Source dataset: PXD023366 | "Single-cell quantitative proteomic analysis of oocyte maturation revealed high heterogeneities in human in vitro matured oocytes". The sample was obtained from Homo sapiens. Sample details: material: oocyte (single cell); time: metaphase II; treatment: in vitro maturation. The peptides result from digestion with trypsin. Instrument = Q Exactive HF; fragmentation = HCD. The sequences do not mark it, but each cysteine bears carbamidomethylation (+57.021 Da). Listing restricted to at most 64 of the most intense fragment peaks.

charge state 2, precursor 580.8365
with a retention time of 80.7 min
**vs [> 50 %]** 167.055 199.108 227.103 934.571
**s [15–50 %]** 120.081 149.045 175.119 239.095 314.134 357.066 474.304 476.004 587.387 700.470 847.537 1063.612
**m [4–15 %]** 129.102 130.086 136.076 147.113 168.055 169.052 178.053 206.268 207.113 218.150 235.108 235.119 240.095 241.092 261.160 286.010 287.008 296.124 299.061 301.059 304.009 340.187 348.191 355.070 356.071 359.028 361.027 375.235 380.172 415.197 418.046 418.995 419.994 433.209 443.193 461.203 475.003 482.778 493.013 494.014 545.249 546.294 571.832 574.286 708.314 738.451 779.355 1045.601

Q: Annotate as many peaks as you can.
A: 175.12 [y1]; 375.24 [y3]; 474.30 [y4]; 587.39 [y5]; 700.47 [y6]; 847.54 [y7]; 934.57 [y8]; 1063.61 [y9]; 227.10 [b2]; 314.13 [b3]; 461.20 [b4]; 574.29 [b5]; 1045.60 [y9-H2O]; 296.12 [b3-H2O]; 443.19 [b4-H2O]; 199.11 [a2]; 433.21 [a4]; 546.29 [a5]; 571.83 [prec-H2O++]; 207.11 [int(SF-CO)]; 235.11 [int(SF)]; 261.16 [int(FL)]; 348.19 [int(SFL)]; 120.08 [imm F]

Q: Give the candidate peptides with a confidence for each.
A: PESFLIVTVR - confident, 99%

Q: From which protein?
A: NACHT, LRR and PYD domains-containing protein 5 (NLRP5, P59047), residues 401 to 410.